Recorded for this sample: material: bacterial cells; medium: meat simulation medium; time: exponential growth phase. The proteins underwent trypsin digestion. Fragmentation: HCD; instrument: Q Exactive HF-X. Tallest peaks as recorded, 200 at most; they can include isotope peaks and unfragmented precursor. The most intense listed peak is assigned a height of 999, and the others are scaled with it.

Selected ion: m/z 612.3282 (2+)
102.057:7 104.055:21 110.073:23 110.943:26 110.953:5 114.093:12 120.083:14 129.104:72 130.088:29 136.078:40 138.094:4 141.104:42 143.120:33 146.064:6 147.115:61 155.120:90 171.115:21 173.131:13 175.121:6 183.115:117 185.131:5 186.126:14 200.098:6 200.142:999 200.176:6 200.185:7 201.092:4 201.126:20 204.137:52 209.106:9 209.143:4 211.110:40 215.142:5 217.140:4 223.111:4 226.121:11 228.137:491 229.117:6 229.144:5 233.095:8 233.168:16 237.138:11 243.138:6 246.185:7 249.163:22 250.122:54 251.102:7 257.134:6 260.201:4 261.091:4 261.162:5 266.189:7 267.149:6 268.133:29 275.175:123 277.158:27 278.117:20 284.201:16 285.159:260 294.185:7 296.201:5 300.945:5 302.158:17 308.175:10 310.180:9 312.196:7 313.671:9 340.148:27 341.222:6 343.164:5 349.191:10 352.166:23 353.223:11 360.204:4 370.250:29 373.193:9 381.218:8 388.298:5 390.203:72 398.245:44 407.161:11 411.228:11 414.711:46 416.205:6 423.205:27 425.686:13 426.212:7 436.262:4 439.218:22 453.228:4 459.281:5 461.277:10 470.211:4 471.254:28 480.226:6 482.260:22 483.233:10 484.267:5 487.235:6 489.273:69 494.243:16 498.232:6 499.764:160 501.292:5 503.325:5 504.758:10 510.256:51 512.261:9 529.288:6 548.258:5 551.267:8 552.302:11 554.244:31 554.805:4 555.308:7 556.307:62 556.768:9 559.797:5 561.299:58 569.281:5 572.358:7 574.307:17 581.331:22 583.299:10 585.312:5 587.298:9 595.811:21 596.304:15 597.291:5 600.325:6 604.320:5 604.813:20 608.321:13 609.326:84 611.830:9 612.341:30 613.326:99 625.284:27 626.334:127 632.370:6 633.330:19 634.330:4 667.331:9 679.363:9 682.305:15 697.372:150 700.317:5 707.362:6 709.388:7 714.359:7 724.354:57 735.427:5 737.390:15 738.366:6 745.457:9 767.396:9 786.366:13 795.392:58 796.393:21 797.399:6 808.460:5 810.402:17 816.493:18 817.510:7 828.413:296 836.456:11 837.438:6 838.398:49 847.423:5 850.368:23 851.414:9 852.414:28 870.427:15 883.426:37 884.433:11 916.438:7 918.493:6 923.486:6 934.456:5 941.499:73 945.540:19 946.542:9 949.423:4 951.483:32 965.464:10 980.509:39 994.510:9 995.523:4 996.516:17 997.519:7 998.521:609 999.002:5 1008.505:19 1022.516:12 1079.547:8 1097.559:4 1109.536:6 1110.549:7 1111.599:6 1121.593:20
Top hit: LNISYGDSQVK
Posterior probability: 0.90
Modifications: none
Matched intensity: 29%
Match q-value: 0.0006
From protein: ATP-dependent RecD2 DNA helicase (recD2, A0AAW8RB25)
Taxon: Carnobacterium divergens
Order taken from the database: S4-Y5, G6-D7, S8-Q9
Peaks accounted for:
ion	m/z
y1-H2O	129.10
y1-NH3	130.09
Imm-Y	136.08
y1	147.12
a2	200.14
b2-NH3	211.11
b2	228.14
y2	246.19
b3	341.22
b4-NH3	411.23
y4	461.28
y6	633.33
y6 M+1	634.33
y8	883.43
y8 M+1	884.43
y9	996.52
y9 M+1	997.52
y10	1110.55
Another precursor seems to contribute: LFNHEFQYK/2 at m/z 613.31, with b2 261.16, y2 310.18, y4 585.31, y5 714.36, y6 851.41, b7 916.44, y7 965.46